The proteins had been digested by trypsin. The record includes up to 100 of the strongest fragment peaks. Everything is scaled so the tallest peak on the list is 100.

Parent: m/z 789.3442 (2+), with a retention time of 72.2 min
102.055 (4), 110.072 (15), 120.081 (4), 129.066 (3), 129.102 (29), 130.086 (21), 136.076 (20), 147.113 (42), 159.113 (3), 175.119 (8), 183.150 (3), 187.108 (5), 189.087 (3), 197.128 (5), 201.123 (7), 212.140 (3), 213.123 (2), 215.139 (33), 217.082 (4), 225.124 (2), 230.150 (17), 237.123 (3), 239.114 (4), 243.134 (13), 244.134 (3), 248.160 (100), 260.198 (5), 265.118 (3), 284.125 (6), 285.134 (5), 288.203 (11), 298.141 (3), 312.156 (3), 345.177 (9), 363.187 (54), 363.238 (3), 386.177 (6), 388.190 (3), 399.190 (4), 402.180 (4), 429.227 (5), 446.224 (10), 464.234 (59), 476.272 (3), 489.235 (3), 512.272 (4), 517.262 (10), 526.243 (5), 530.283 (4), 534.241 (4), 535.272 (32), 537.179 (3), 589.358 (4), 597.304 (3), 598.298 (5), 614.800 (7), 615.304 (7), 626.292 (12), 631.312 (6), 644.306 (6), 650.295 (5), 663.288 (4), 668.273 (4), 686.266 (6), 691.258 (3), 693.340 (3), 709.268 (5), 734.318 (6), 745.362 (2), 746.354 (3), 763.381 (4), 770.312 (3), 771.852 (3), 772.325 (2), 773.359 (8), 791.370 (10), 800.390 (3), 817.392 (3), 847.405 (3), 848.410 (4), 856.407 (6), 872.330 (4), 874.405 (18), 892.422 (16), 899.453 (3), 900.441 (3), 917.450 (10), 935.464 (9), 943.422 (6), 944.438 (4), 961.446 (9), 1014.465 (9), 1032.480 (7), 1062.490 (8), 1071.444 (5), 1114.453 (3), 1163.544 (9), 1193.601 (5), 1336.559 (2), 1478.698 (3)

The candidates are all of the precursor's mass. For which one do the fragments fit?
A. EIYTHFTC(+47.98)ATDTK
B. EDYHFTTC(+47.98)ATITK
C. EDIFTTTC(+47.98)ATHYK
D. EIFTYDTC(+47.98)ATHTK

Answer: A

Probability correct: 0.90
Explained peaks: y2+ = 248.160, y4+ = 464.234, y3+ = 363.187, y1+ = 147.113, a2+ = 215.139, y5+ = 535.272, y1-H2O+ = 129.102, y1-NH3+ = 130.086, Y immonium = 136.076, b7-H2O+ = 874.405, y2-H2O+ = 230.150, b7+ = 892.422, H immonium = 110.072, b2+ = 243.134, b5-H2O+ = 626.292, y5-H2O+ = 517.262, y4-H2O+ = 446.224, b6+ = 791.370, y3-H2O+ = 345.177, b6-H2O+ = 773.359, b5+ = 644.306, y6+ = 686.266, y9+ = 1071.444, int HF = 285.134, a6+ = 763.381, int YTH = 402.180, int TH = 239.114, int TD = 217.082, y11++ = 668.273, F immonium = 120.081, a1+ = 102.055, b3-H2O+ = 388.190, b9+ = 1114.453, b4-H2O+ = 489.235, int HFTC(+47.98) = 537.179, int YT-CO = 237.123, int TD-CO = 189.087, int YT = 265.118, b2-H2O+ = 225.124